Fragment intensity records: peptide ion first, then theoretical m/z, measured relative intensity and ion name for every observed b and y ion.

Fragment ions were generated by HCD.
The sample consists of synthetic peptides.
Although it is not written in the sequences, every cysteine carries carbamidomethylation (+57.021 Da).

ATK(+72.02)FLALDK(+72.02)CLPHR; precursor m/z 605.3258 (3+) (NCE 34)
```
173.092 | 10 "b2",
175.119 | 52 "y1",
187.108 | 1 "b3²⁺",
205.119 | 6 "y3²⁺",
312.178 | 10 "y2",
317.184 | 2 "b5²⁺",
373.208 | 10 "b3",
409.231 | 100 "y3",
520.277 | 2 "b4",
522.315 | 28 "y4",
633.361 | 5 "b5",
704.398 | 4 "b6",
820.429 | 2 "b13²⁺",
932.509 | 2 "b8",
997.488 | 5 "y7"
```

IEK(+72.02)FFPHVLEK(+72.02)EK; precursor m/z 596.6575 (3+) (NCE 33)
```
147.113 | 82 "y1",
243.134 | 62 "b2",
276.155 | 28 "y2",
443.250 | 19 "b3",
476.271 | 14 "y3",
477.766 | 35 "y7²⁺",
526.293 | 88 "y8²⁺",
599.827 | 22 "y9²⁺",
605.314 | 10 "y4",
673.361 | 20 "y10²⁺",
718.398 | 53 "y5",
773.419 | 50 "y11²⁺",
817.467 | 52 "y6",
837.940 | 19 "y12²⁺",
954.525 | 23 "y7",
1051.578 | 100 "y8",
1070.567 | 9 "b8",
1198.647 | 24 "y9",
1345.715 | 25 "y10"
```

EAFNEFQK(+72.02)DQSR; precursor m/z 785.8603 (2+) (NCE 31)
```
175.119 | 61 "y1",
201.087 | 46 "b2",
262.151 | 18 "y2",
348.155 | 10 "b3",
390.210 | 48 "y3",
462.198 | 7 "b4",
490.743 | 7 "y7²⁺",
505.237 | 63 "y4",
591.241 | 5 "b5",
685.820 | 7 "y10²⁺",
705.353 | 65 "y5",
738.309 | 2 "b6",
833.411 | 70 "y6",
980.480 | 100 "y7",
1109.522 | 39 "y8",
1223.565 | 37 "y9",
1370.634 | 8 "y10"
```

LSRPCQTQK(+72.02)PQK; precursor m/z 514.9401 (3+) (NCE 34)
```
147.113 | 19 "y1",
186.616 | 2 "y3²⁺",
201.123 | 14 "b2",
275.171 | 9 "y2",
286.674 | 3 "y4²⁺",
357.224 | 25 "b3",
372.224 | 100 "y3",
454.277 | 3 "b4",
572.340 | 34 "y4",
700.399 | 16 "y5",
801.446 | 24 "y6",
929.505 | 2 "y7"
```